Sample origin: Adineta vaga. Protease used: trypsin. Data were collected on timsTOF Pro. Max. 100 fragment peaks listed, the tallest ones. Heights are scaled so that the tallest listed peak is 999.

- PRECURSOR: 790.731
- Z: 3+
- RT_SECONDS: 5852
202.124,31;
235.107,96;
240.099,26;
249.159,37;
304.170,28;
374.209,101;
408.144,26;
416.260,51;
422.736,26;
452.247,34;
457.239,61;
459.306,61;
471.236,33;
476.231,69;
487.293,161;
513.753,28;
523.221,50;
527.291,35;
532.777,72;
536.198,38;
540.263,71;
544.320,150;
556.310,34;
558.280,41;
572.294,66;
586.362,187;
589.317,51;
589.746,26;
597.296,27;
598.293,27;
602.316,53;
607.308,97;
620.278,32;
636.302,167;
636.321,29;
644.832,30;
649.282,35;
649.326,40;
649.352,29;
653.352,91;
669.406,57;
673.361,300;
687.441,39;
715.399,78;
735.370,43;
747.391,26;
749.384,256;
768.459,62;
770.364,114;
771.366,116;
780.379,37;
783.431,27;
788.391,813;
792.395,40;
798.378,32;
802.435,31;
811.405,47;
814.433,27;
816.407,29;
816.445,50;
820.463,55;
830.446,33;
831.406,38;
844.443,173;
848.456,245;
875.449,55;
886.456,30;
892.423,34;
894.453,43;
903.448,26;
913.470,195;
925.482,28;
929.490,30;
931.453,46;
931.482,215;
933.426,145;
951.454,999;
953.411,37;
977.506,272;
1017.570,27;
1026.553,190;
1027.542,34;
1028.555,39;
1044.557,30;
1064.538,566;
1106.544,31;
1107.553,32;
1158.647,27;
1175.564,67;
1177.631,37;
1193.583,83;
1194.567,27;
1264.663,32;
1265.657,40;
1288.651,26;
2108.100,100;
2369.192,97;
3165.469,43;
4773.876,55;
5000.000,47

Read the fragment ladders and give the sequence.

The precursor appears at m/z 790.731 with charge 3+; its neutral mass is 2369.171 Da.

From a start of water plus a proton (19.018), the y ions read from the C-terminal end:
y ion 416.260: +397.242 = a gap, not read here
y ion 544.320: +128.060 = Q
y ion 673.361: +129.041 = E
y ion 788.391: +115.030 = D
y ion 951.454: +163.063 = Y
y ion 1064.538: +113.084 = L/I
y ion 1177.631: +113.093 = L/I
y ion 1264.663: +87.032 = S
y ion 2108.100: +843.437 = a gap, not read here
The last y ion falls 262.08 short of MH+, which corresponds to a gap, perhaps D + F, or D + M(+15.99), or M + M

b ladder as read from the N-terminus, with a proton (1.007) as the base:
b ion 523.221: +522.214 = a gap, not read here
b ion 636.302: +113.081 = L/I
b ion 749.384: +113.082 = L/I
b ion 848.456: +99.072 = V
b ion 977.506: +129.050 = E
b ion 1106.544: +129.038 = E
b ion 1193.583: +87.039 = S

Joining the ladders at b 523.221 and y 2108.100: 260.14 = a gap, perhaps F + L/I, or L/I + M(+15.99), or P + Y

So far the sequence reads {262.08}{260.14}LLVEESLLYDEQ{397.242}, with masses in place of the unread parts. Leu and Ile weigh the same, so both are written L.

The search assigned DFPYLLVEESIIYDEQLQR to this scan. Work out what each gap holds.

The gap of 262.08 is DF, calculated 262.095.
The gap of 260.14 is PY, calculated 260.116.
The gap of 397.242 is LQR, calculated 397.244.
Its calculated mass is 2369.179 Da, and the precursor gives 2369.171.

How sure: 99%
Peak assignments:
y7	951.454
y6	788.391
y8	1064.538
y5	673.361
b8	977.506
b6	749.384
b7	848.456
internal-PYLLV	586.362
b5	636.302
internal-PYLL	487.293
y4	544.320
y7-18	933.426
y6-17	771.366
internal-PYL	374.209
y17	2108.100
a2	235.107
b10	1193.583
internal-PYLLVE	715.399
y8(2+)	532.777
y7(2+)	476.231
b10-18	1175.564
a7	820.463
y9(2+)	589.317
y3	416.260
b4	523.221
y13(2+)	811.405
y10 isotope	1265.657
internal-YDEQ	536.198
y9	1177.631
y4-17	527.291
b7-18	830.446
y10	1264.663
b9 isotope	1107.553
b9	1106.544
internal-YDE	408.144
b11-18	1288.651